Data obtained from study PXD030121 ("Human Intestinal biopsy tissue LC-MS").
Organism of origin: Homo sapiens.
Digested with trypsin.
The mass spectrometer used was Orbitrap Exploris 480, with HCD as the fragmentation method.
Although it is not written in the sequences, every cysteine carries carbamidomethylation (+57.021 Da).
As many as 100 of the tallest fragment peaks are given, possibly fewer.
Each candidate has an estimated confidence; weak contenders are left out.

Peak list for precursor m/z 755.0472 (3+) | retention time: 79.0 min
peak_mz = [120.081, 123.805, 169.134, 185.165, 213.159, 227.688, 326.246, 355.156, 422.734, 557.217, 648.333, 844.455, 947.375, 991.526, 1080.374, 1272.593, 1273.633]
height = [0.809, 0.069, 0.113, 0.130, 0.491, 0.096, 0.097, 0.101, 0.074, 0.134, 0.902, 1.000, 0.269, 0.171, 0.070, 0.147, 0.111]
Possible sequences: {"VLIPTEGGDFNEFPVPEQFK": "probable"}
Molecular formula: C106H155N23O32; Monoisotopic mass: 2262.1208 Da; Precursor error: -0.5 ppm; Bond coverage: 5 of 19; Organism: Homo sapiens; Peptide ends: one end was not made by the enzyme
Ions assigned: F immonium = 120.081 | a2 = 185.165 | b2 = 213.159 | b3 = 326.246 | y7²⁺ = 422.734 | internal PTEGGD = 557.217 | y5 = 648.333 | y7 = 844.455 | y8 = 991.526 | b12 = 1272.593